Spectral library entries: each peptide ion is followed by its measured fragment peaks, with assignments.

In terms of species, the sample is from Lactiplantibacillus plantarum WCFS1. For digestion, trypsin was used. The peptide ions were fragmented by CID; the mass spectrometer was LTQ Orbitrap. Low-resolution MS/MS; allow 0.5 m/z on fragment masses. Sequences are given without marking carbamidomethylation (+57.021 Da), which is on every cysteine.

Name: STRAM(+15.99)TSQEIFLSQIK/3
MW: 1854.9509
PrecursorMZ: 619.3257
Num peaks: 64
363.20 122
370.23 104 y3-H2O
371.25 113 y3-NH3
388.21 108 y3
422.24 102
431.39 107
467.10 92
475.28 499 y4
495.76 171
504.54 115
529.23 100
540.24 109
541.13 115
543.51 329
547.14 324
552.57 343
561.23 677 b10++
575.51 178
587.02 173
588.43 374 y5
589.72 132
591.96 562
593.69 106
597.39 248
598.43 197
601.36 335
602.51 102
604.77 96
607.22 129
610.00 521
611.84 155
612.88 151
625.96 309
635.00 239 b11++
637.25 98
664.42 206 b6
673.53 131
682.43 578
691.39 316 b12++
695.72 92
717.25 147
725.73 403
731.42 134
733.34 214 b7-H2O
734.30 339
735.14 999 b13++
736.15 230
750.96 124
767.17 100
769.11 554
786.92 111
789.80 333
798.92 326 b14++
810.52 282
819.37 566
820.18 342
832.97 94
835.08 100
837.58 167
846.41 382
848.53 207 y7
855.63 875 b15++
879.40 154 b8
1008.40 117 b9
Confidence: very high

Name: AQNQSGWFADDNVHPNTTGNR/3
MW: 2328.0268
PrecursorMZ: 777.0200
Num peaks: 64
439.80 32
448.98 34
469.06 53
512.17 57 b5-NH3
529.21 60 b5
555.24 70 y10++
586.20 37 b6
598.39 89
612.82 92 y11++
613.45 49
645.58 45
667.01 78
670.33 76 y12++
684.26 38
695.59 38
697.26 115 y13-NH3++ or y13-H2O++
699.24 72
703.31 32
705.35 60
706.02 365 y13++
710.51 97
726.50 44
742.23 46
747.50 59
755.29 116 b7-NH3
756.41 35 b7-NH3 isotope
758.11 49
759.39 464 y7
760.29 50 y7 isotope
765.33 423
767.54 84
768.44 65
779.50 96 y14++
814.71 35
872.45 198 y15++
878.59 33
892.06 81
896.37 100 y8
897.42 60 y8 isotope
901.16 621 y16++
910.38 42
911.79 54
914.72 40
919.28 32 b8
935.32 46
936.09 32
944.36 589 y17++
945.06 47
964.38 32
990.55 51 b9
999.78 274 y18-H2O++ or y18-NH3++
1008.44 177 y18++
1023.43 44
1048.04 57
1056.44 52
1057.14 114
1065.62 999 y19++
1066.45 40
1067.64 47
1135.14 121
1136.55 44
1137.70 53
1138.69 39
1252.43 34
Confidence: very high

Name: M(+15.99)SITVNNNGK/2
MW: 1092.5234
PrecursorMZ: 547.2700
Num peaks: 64
204.02 37 y2
235.02 78 b2
236.21 16
256.17 16
266.18 21
284.25 68
318.26 52 y3
319.17 23
330.07 36 b3-H2O
348.16 442 b3
349.15 39
380.26 19
381.85 19
384.07 15
398.02 26
413.34 24
417.06 21
418.03 16
430.55 47
431.24 16
432.18 18
449.12 66 b4
455.90 20
464.99 69
476.88 23
477.97 21
483.68 21
489.42 47
492.65 17
494.74 21
496.69 19
497.81 29
502.02 34
506.25 25
506.96 52
512.19 60
515.24 188
515.92 67
518.51 18
525.01 56
529.23 364 y5-NH3
530.32 272
532.08 20
538.19 999 p-H2O++
539.01 72
540.87 51
610.20 19
618.92 17
628.21 16
638.29 82
645.34 179 y6
646.57 36
662.19 49 b6
718.40 18
720.71 17
729.70 34
746.39 589 y7
747.51 135 y7 isotope
758.53 16
827.41 18
859.24 139
890.45 22 b8
928.61 57
946.45 17
Confidence: very high

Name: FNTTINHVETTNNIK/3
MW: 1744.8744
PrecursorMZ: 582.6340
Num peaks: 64
245.12 57
262.27 108 b2
267.10 40
295.11 40
345.76 47
405.85 35
446.23 41 b4-H2O
455.21 42
464.16 32
472.67 38
481.84 312
483.77 81
489.81 139
519.00 32
519.83 59
528.00 107
532.27 52
537.15 998
538.17 228
539.32 106
546.00 67
552.61 46
554.46 239
555.36 36
559.15 52
560.95 48
562.18 117
563.48 86
564.31 67
565.13 180
570.82 999
571.87 34
572.85 240
573.98 50
585.37 42 y10++
586.99 56
591.13 33
595.23 545
595.89 418
603.40 58
620.72 40
641.74 105 y11++
690.33 100 y6
692.32 181 y12++
693.08 32
724.63 33
725.58 39
733.98 407 y13-H2O++
742.89 730 y13++
776.37 35
791.14 54
794.38 57
800.07 67 y14++
819.47 66 y7
863.28 31
864.10 36
891.46 104
892.50 33
893.44 33
895.24 59
896.27 31
911.12 59
962.42 121
963.46 68
Confidence: very high

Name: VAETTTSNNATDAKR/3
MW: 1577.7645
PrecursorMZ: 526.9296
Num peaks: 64
171.17 55 b2
300.17 18
357.05 13
374.32 17
401.21 15
425.06 17
440.23 17
445.22 32 y8++
446.28 46
447.69 13
451.14 15
452.18 60
454.56 12
458.34 151
464.38 59
466.08 26
481.75 28
484.18 58 b5-H2O
485.20 29
488.53 134 y9++ or y14-NH3+++
489.37 31
497.02 14
499.56 40
501.86 29
502.70 14
509.00 34
511.46 43
514.97 380
515.96 46
517.49 55
520.82 77
539.29 216 y10++
540.03 28
543.99 17
544.84 13
550.23 17
575.15 14
576.84 14
585.34 17
589.87 237 y11++
598.93 22
631.37 19
637.57 18
640.30 432 y12++
641.01 173
645.58 26
646.86 23
650.37 15
660.46 15
661.36 13
662.23 17
669.10 21
681.67 13
686.80 54
687.42 44
695.91 342 y13-H2O++
696.63 39
704.72 999 y13++
705.52 304
731.68 126 y14-H2O++ or y14-NH3++
736.08 19
739.50 27
740.55 326 y14++
863.58 15
Confidence: very high